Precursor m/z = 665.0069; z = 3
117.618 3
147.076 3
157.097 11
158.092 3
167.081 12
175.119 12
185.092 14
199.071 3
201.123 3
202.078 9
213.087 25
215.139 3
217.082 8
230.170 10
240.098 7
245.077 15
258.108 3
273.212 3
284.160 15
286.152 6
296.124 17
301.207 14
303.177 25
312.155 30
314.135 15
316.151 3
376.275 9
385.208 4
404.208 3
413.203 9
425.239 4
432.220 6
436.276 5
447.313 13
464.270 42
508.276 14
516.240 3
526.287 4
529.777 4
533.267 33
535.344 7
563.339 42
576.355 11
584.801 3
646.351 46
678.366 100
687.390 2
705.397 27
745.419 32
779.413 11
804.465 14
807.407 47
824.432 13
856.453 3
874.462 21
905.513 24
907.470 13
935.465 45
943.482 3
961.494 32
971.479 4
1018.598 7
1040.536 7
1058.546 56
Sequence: [TMT6plex]-AYVDEQPSEVITEQR
P(correct): 0.99
PTMs: a TMT 6/10/11-plex tag on the N-terminus
Molecular formula: C83[13C]4H138N21[15N]O31
Theoretical neutral mass: 1992.0003 Da
Share of listed intensity explained: 76%
Precursor neutral mass: 1991.999 Da
Residues whose order the peaks leave open: none
Annotation: [(157.10, "internal PS-CO"), (158.09, "y1-NH3"), (167.08, "internal PS-H2O"), (175.12, "y1"), (185.09, "internal PS"), (199.07, "internal SE-H2O"), (215.14, "internal IT"), (217.08, "internal SE"), (230.17, "whole tag"), (240.10, "internal EQ-H2O"), (245.08, "internal DE"), (258.11, "internal EQ"), (273.21, "a1"), (286.15, "y2-NH3"), (296.12, "internal PSE-H2O"), (301.21, "b1"), (303.18, "y2"), (314.14, "internal PSE"), (316.15, "internal SEV"), (413.20, "internal PSEV"), (432.22, "y3"), (436.28, "a2"), (464.27, "b2"), (516.24, "y4-NH3"), (526.29, "internal PSEVI"), (529.78, "y9++"), (533.27, "y4"), (535.34, "a3"), (563.34, "b3"), (584.80, "y10-H2O++"), (646.35, "y5"), (678.37, "b4"), (745.42, "y6"), (779.41, "a5"), (807.41, "b5"), (856.45, "y7-H2O"), (874.46, "y7"), (907.47, "a6"), (935.47, "b6"), (943.48, "y8-H2O"), (961.49, "y8"), (1040.54, "y9-H2O"), (1058.55, "y9")]

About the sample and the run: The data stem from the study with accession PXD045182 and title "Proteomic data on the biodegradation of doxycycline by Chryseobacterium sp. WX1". The analysed material came from Chryseobacterium sp. P567. The sample: strain: WX1; material: cells; time: 24 h; medium: doxycycline degradation medium. Digestion was done with trypsin. Spectra were acquired by HCD fragmentation; the instrument was Orbitrap Exploris 480.